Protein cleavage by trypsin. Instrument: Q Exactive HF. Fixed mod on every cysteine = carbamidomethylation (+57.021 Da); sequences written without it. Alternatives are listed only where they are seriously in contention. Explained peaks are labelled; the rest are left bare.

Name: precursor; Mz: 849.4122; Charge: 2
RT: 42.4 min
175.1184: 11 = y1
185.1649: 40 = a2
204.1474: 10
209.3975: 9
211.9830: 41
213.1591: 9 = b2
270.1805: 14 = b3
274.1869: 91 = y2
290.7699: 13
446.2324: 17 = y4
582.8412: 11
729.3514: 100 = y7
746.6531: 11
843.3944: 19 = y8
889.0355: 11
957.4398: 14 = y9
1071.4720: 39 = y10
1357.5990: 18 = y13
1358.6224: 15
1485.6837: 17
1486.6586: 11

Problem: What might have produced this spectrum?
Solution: VIGAGTQNNNPGEGDVR
How sure: high, 99%
Also possible: n/a

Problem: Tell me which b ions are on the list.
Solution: b2 and b3.

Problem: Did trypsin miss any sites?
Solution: None present.

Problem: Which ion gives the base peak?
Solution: The m/z 729.3514 peak is y7, meaning the last 7 residues (PGEGDVR), charge 1+.

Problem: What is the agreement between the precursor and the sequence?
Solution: The error is -1.8 ppm, given a calculated m/z of 849.4137.